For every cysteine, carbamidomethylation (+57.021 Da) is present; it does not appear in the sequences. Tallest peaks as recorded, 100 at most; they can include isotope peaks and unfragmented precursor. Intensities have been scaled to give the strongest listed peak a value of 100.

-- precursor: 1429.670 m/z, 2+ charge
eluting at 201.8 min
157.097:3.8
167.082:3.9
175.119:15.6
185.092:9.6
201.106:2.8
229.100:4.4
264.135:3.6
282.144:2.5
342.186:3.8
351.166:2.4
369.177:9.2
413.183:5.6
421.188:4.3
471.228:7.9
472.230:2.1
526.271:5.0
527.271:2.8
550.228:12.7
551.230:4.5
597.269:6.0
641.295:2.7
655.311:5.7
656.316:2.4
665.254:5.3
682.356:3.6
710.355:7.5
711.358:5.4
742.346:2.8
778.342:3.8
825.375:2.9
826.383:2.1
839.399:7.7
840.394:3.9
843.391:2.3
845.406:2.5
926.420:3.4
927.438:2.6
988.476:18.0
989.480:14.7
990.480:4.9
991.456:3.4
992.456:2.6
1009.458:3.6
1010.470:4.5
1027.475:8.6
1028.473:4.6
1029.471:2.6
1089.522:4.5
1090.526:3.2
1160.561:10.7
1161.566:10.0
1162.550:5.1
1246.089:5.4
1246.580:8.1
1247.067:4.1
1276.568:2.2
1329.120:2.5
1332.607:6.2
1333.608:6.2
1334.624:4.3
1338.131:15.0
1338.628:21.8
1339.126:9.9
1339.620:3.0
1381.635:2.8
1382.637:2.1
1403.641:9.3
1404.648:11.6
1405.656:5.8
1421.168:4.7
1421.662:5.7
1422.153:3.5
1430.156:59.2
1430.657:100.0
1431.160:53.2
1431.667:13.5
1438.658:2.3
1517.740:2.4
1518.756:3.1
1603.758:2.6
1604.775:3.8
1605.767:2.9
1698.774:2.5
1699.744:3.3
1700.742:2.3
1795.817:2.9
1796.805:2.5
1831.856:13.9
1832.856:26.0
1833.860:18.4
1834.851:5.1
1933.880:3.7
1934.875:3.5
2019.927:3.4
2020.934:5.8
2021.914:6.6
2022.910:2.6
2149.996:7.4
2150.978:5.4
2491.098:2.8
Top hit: PSPSPMIESTPMSIAGDATPLLDEMDR
Conf.: 0.99
Modifications: none
Explained intensity: 47%
Protein match: Transcription elongation factor SPT6 (SUPT6H, Q7KZ85)
Protein positions: 1700-1726
Order taken from the database: P1-S2, P5-M6, P11-M12, S13-I14, G16-D17, P20-L21, M25-D26
Assignments: 157.097 [a2] | 167.082 [b2-18] | 175.119 [y1] | 185.092 [b2] | 201.106 [int(PM-28)] | 229.100 [int(PM)] | 264.135 [b3-18] | 282.144 [b3] | 342.186 [int(PMI)] | 351.166 [b4-18] | 369.177 [b4] | 413.183 [int(PSPM)] | 421.188 [y3] | 471.228 [int(PMIE)] | 472.230 [int(PMIE) iso1] | 526.271 [int(PSPMI)] | 527.271 [int(PSPMI) iso1] | 550.228 [y4] | 551.230 [y4 iso1] | 597.269 [b6] | 655.311 [int(PSPMIE)] | 656.316 [int(PSPMIE) iso1] | 665.254 [y5] | 682.356 [a7] | 710.355 [b7] | 711.358 [b7 iso1] | 778.342 [y6] | 839.399 [b8] | 926.420 [b9] | 988.476 [y8] | 989.480 [y8 iso1] | 990.480 [y8 iso2] | 1009.458 [b10-18] | 1010.470 [y19^2] | 1027.475 [b10] | 1028.473 [b10 iso1] | 1029.471 [b10 iso2] | 1089.522 [y9] | 1090.526 [y9 iso1] | 1160.561 [y10] | 1161.566 [y10 iso1] | 1329.120 [y25-17^2] | 1332.607 [y12] | 1333.608 [y12 iso1] | 1403.641 [y13] | 1404.648 [y13 iso1] | 1405.656 [y13 iso2] | 1603.758 [y15] | 1698.774 [b17] | 1831.856 [y17] | 1832.856 [y17 iso1] | 1833.860 [y17 iso2] | 1834.851 [y17 iso3] | 2019.927 [y19] | 2020.934 [y19 iso1]

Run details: Sample source (organism): Homo sapiens. Conditions of this sample: material: cell line. The peptides result from digestion with trypsin. Peptide fragmentation: HCD.